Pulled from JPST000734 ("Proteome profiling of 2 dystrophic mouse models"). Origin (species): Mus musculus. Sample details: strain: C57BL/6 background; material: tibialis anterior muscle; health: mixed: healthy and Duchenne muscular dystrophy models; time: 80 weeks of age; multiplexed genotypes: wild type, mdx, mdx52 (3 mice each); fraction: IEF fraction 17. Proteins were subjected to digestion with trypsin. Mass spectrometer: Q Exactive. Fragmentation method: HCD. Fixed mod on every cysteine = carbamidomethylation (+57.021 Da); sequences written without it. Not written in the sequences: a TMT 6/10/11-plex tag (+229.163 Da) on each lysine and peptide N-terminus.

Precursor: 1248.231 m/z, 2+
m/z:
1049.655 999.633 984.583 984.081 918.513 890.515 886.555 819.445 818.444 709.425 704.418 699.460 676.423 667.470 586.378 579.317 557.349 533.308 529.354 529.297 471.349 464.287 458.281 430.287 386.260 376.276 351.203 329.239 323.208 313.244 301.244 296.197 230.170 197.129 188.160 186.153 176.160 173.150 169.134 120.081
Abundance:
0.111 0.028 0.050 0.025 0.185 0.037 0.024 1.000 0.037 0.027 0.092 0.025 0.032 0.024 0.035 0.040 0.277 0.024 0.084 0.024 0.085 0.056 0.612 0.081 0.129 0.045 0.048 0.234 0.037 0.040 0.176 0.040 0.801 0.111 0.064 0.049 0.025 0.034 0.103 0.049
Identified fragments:
529.297: y5
886.555: y6 +K
999.633: y7 +L
329.239: b1 +V
458.281: b2 +E
557.349: b3 +V
704.418: b4 +F
819.445: b5 +D
918.513: b6 +V
984.081: b14++
301.244: a1
430.287: a2
529.354: a3
676.423: a4
890.515: a6
169.134: VP-CO internal
197.129: VP internal
296.197: PVV internal
351.203: VPGP internal
464.287: PGPVL internal
471.349: LK internal
579.317: PGPVLD internal
586.378: DLK internal
667.470: LKPV internal
699.460: LDLK internal
120.081: imm F
230.170: whole tag
984.583: b14++ iso1
Assignment: VEVFDVPGPVLDLKPVVTN [99%]
Monoisotopic mass: 2494.4453 Da; Share of listed intensity explained: 88%; Cleavages seen: 9 of 18; Source protein: Titin (Ttn, A2ASS6); Observed mass: 2494.447 Da; Residues the ladder does not order: P7-D12, P15-N19